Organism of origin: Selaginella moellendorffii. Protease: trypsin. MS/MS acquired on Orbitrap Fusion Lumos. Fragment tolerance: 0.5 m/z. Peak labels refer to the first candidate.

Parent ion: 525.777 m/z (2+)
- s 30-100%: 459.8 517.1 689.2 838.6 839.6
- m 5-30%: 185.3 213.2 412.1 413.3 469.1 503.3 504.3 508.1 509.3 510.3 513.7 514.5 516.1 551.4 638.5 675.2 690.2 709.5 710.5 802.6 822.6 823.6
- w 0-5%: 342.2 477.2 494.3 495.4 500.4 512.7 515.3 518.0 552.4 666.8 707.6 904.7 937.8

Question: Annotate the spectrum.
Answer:
  838.6 y8
  517.1 prec-H2O^2+
  839.6 y8 isotope
  709.5 y7
  638.5 y6
  213.2 b2
  185.3 a2
  551.4 y5
  710.5 y7 isotope
  413.3 b4
  342.2 b3
  904.7 b9
  494.3 y4
  552.4 y5 isotope
  500.4 b5

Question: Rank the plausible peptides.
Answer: {"IVEASGFAEK": "very high, 99%"}

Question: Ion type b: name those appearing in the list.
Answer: b2, b3, b4, b5 and b9.

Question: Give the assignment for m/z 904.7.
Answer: m/z 904.7 is identified as b9, representing the first 9 residues (IVEASGFAE), charge 1+.

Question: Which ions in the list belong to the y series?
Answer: y4, y5, y6, y7 and y8.